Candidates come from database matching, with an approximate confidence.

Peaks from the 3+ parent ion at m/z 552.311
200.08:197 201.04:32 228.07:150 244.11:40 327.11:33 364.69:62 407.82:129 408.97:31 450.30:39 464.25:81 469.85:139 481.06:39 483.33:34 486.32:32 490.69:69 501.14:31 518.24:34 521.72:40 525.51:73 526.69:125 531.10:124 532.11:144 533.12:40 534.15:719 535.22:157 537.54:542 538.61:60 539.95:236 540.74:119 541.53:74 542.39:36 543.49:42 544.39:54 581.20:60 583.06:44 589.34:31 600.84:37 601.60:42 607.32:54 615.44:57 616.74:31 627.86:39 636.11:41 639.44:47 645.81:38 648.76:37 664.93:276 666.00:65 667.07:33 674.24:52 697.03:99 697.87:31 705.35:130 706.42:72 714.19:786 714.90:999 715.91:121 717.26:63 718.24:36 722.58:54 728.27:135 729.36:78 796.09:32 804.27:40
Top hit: (cam)-GLVDKFPLFTAVYK
Confidence: likely, 65%
Next best: none close
Neutral mass: 1653.911 Da
Ion assignments:
200.08 → a2
228.07 → b2
327.11 → b3
407.82 → b7^2+
464.25 → b8^2+
469.85 → y8^2+
537.54 → b9^2+
581.20 → y5
705.35 → y12-H2O^2+
714.90 → y12^2+
717.26 → b6
718.24 → b6 iso1
728.27 → y6
729.36 → y6 iso1

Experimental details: Sample conditions: material: liver. Proteolysis was carried out with trypsin. These are CID spectra. Fragment tolerance: 0.5 m/z.